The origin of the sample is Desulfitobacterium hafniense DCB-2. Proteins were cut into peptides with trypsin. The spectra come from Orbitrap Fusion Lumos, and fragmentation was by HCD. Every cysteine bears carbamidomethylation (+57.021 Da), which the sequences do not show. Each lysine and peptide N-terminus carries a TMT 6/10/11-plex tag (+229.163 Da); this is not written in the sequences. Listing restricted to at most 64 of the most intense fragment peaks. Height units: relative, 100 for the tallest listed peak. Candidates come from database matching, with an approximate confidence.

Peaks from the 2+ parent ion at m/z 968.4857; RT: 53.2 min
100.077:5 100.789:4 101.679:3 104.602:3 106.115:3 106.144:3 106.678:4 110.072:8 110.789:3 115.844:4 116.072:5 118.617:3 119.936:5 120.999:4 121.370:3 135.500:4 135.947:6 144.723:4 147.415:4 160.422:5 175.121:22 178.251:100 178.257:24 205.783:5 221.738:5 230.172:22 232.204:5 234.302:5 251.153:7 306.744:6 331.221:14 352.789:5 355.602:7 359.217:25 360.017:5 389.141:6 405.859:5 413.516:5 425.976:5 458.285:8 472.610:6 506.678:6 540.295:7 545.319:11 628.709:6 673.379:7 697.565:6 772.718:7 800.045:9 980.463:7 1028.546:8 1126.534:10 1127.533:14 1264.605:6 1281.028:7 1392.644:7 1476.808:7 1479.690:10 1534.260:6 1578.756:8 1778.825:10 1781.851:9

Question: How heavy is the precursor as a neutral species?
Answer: 1934.957 Da [(m/z − 1.00728) × 2].

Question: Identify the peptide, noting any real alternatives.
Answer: EVSAGHFAACHHLDR [near certain]

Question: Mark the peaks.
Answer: y1 +R at 175.121, y4 +HLD at 540.295, y9 at 1126.534, b1 +E at 359.217, b2 +V at 458.285, b3 +S at 545.319, b5 +AG at 673.379, b8 +HFA at 1028.546, a1 at 331.221, immonium H at 110.072, tag ion at 230.172

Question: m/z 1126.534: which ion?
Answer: m/z 1126.534 is identified as y9, representing the last 9 residues (FAACHHLDR), charge 1+.

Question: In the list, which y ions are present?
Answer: y1, y4 and y9.